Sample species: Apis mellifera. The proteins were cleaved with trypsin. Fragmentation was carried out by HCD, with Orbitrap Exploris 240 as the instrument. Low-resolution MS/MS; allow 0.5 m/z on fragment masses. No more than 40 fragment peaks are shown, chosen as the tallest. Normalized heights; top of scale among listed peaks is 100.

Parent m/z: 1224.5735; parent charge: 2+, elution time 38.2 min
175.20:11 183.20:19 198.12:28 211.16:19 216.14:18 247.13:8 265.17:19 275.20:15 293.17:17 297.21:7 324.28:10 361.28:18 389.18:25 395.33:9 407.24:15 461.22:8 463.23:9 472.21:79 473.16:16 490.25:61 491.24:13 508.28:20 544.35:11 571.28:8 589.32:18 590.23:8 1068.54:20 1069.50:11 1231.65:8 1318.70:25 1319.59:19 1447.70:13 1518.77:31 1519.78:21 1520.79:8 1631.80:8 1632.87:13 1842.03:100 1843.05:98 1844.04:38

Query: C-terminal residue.
R, that is, arginine.

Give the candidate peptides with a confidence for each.
EYNTVPIIAESYGSGSTNFNER
P(correct): 0.99

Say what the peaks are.
y1 (175.20); y10 (1068.54); y11 (1231.65); y12 (1318.70); y13 (1447.70); y14 (1518.77); y15 (1631.80); y17 (1842.03); b2 (293.17); b3 (407.24); b4 (508.28); b2-H2O (275.20); b3-H2O (389.18); b4-H2O (490.25); b5-H2O (589.32); a2 (265.17); y10 iso1 (1069.50); y12 iso1 (1319.59); y14 iso1 (1519.78); y17 iso1 (1843.05)

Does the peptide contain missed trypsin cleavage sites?
No missed cleavages.

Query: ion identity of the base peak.
m/z 1842.03 corresponds to y17, i.e. the last 17 residues (PIIAESYGSGSTNFNER), charge 1+.

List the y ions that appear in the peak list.
y1, y10, y11, y12, y13, y14, y15 and y17.